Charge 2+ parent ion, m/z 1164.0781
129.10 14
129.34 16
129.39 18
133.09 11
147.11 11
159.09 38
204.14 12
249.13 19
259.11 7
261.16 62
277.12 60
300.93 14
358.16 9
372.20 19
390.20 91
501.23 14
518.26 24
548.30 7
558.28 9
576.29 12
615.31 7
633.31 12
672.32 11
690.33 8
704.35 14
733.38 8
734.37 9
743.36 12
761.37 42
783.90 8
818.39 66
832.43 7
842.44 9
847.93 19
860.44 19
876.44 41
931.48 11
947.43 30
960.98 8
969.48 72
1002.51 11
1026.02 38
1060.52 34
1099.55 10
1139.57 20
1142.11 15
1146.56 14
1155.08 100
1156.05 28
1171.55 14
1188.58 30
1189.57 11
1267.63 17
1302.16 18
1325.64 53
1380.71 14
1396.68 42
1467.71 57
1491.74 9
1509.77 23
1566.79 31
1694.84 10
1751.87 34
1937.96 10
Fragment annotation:
m/z 147.11: y1 +K
m/z 204.14: y2 +G
m/z 261.16: y3 +G
m/z 518.26: y5 +QE
m/z 704.35: y6 +W
m/z 818.39: y8 +GG
m/z 947.43: y9 +E
m/z 1060.52: y10 +L
m/z 1188.58: y11 +Q
m/z 1325.64: y12 +H
m/z 1396.68: y13 +A
m/z 1467.71: y14 +A
m/z 734.37: y14^2+
m/z 1694.84: y17 +GAV
m/z 847.93: y17^2+
m/z 1751.87: y18 +G
m/z 876.44: y18^2+
m/z 1026.02: y20^2+ +LW
m/z 1099.55: y21^2+ +F
m/z 277.12: b2 +EF
m/z 390.20: b3 +L
m/z 576.29: b4 +W
m/z 633.31: b5 +G
m/z 690.33: b6 +G
m/z 761.37: b7 +A
m/z 860.44: b8 +V
m/z 931.48: b9 +A
m/z 1002.51: b10 +A
m/z 1139.57: b11 +H
m/z 1267.63: b12 +Q
m/z 1380.71: b13 +L
m/z 1509.77: b14 +E
m/z 1566.79: b15 +G
m/z 783.90: b15^2+
m/z 1937.96: b18 +GWQ
m/z 969.48: b18^2+
m/z 129.10: y1-H2O
m/z 501.23: y5-NH3
m/z 1171.55: y11-NH3
m/z 259.11: b2-H2O
m/z 372.20: b3-H2O
m/z 558.28: b4-H2O
m/z 672.32: b6-H2O
m/z 743.36: b7-H2O
m/z 842.44: b8-H2O
m/z 960.98: b18-NH3^2+
m/z 249.13: a2
m/z 548.30: a4
m/z 733.38: a7
m/z 1155.08: parent-H2O^2+
m/z 159.09: imm. W
Possible peptides:
* EFLWGGAVAAHQLEGGWQEGGK, probability 99%
Modifications: none
Molecular formula: C106H151N29O31
Monoisotopic mass: 2326.1131 Da
Mass error: +12.3 ppm
Matched intensity: 88%
Measured neutral mass: 2326.142 Da

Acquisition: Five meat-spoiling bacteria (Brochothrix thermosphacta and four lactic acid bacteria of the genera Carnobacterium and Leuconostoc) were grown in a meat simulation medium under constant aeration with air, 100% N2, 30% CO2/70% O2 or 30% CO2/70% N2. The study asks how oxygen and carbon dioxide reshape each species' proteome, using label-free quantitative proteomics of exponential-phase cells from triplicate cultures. The sample: material: bacterial cells; medium: meat simulation medium; time: exponential growth phase. Enzyme used for proteolysis: trypsin. Recorded with HCD fragmentation (instrument: Q Exactive HF-X).